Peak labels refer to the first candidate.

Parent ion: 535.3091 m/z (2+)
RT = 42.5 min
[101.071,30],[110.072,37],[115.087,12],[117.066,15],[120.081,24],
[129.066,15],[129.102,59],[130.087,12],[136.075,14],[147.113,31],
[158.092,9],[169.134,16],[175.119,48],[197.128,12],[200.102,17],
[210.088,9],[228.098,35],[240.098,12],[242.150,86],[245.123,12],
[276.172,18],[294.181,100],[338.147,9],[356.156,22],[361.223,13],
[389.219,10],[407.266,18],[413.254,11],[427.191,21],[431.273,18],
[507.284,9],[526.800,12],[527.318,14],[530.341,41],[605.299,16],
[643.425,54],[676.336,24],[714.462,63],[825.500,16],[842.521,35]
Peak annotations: 101.071 -> immonium Q, 158.092 -> y1-NH3+, 175.119 -> y1+, 200.102 -> a2+, 210.088 -> b2-H2O+, 228.098 -> b2+, 338.147 -> b3-H2O+, 356.156 -> b3+, 413.254 -> y7-NH3++, 427.191 -> b4+, 431.273 -> y3+, 526.800 -> prec-NH3++, 530.341 -> y4+, 643.425 -> y5+, 714.462 -> y6+, 825.500 -> y7-NH3+, 842.521 -> y7+
Peptide call: (fo)-AQQALVQKR (0.85); alternatively anything else (0.15)
Calculated monoisotopic mass: 1068.6040 Da
Precursor error: -0.3 ppm
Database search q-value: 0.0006
Taxon: Mus musculus
Observed mass: 1068.604 Da

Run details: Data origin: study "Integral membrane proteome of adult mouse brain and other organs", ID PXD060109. The sample was obtained from Mus musculus. Conditions of this sample: genotype: wild type; material: kidney; extract: integral membrane fraction (carbonate-extracted); time: adult. Protease used: trypsin.